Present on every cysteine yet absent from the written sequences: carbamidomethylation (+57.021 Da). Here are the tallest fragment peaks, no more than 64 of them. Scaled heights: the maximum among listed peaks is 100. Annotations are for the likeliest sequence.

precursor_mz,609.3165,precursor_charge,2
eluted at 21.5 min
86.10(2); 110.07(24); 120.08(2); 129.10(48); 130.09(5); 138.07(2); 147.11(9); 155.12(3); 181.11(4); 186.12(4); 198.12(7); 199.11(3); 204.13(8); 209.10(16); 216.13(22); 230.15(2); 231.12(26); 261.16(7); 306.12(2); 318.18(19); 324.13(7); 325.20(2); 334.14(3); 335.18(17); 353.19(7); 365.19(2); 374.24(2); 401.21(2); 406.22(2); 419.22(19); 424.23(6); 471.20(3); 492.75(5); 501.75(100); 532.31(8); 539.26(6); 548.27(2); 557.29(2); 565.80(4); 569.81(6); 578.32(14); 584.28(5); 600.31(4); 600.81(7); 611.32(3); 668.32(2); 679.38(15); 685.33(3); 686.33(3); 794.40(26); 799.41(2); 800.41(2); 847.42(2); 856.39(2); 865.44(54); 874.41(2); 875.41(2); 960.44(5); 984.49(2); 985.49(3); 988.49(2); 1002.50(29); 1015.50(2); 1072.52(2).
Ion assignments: {"147.11": "y1", "204.13": "y2", "261.16": "y3", "318.18": "y4", "419.22": "y5", "532.31": "y6", "679.38": "y7", "794.40": "y8", "865.44": "y9", "1002.50": "y10", "501.75": "y10^2+", "565.80": "y11^2+", "216.13": "b2", "353.19": "b3", "424.23": "b4", "539.26": "b5", "686.33": "b6", "799.41": "b7", "129.10": "y1-H2O", "130.09": "y1-NH3", "186.12": "y2-H2O", "401.21": "y5-H2O", "847.42": "y9-H2O", "984.49": "y10-H2O", "492.75": "y10-H2O^2+", "198.12": "b2-H2O", "199.11": "b2-NH3", "335.18": "b3-H2O", "406.22": "b4-H2O", "668.32": "b6-H2O", "325.20": "a3", "600.31": "prec-H2O^2+", "181.11": "internal-HA-CO", "209.10": "internal-HA", "324.13": "internal-HAD", "334.14": "internal-ADF", "471.20": "internal-HADF", "86.10": "immonium L/I", "110.07": "immonium H", "120.08": "immonium F", "985.49": "y10-H2O iso1"}
Top candidate: SKHADFLTGGGK (prob. 0.99)
Mods: none
Elemental formula: C53H84N16O17
Calculated mass: 1216.6200 Da
Precursor error: -1.3 ppm
Intensity explained: 84%
Backbone bonds with an ion: 11 of 11
Measured neutral mass: 1216.618 Da
Residues the ladder does not order: none

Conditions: Sample organism: Prevotella intermedia ATCC 25611 = DSM 20706. Conditions of this sample: strain: ATCC 25611. Cleaved with trypsin. The mass spectrometer was Orbitrap Fusion Lumos.